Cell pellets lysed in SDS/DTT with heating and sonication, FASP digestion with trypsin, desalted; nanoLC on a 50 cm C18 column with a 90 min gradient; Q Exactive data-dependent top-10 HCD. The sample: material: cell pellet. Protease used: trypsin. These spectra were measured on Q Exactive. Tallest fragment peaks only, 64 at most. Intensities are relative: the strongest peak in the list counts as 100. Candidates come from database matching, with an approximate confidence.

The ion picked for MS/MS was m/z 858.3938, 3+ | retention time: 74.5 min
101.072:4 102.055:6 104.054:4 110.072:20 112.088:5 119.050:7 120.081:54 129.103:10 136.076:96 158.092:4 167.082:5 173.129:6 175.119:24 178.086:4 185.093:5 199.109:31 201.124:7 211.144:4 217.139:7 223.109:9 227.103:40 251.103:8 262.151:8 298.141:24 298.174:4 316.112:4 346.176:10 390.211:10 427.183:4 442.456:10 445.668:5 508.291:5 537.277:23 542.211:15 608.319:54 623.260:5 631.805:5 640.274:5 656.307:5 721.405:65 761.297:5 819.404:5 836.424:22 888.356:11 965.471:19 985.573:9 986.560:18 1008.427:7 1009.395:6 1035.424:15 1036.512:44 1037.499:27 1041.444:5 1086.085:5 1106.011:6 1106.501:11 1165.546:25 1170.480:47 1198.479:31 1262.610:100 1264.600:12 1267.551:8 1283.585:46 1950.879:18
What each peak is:
1262.610  y11
136.076  Y immonium
721.405  y6
120.081  F immonium
608.319  y5
1036.512  y9
227.103  int PE
199.109  int PE-CO
1198.479  b9
1165.546  y10
175.119  y1
298.141  int PEA
537.277  y4
836.424  y7
965.471  y8
1950.879  y16
1035.424  b8
542.211  int PEAED
888.356  b7
390.211  y3
346.176  b3-H2O
223.109  a2
251.103  b2
262.151  y2
201.124  int SI
102.055  E immonium
173.129  int SI-CO
819.404  y7-NH3
112.088  R-NH3 immonium
631.805  y11²⁺
104.054  M immonium
101.072  Q immonium
158.092  y1-NH3
316.112  int AED
427.183  int PEAE
211.144  int IP
Candidate sequences:
1. YSIMQNEFYIPEAEDIAFQSR with a sodium ion in place of a proton (+21.982 Da); the site is not settled: very likely, 90%
Protein match: Flavin-dependent thymidylate synthase (thyX, A0A0B7GX18)
Location: 105-125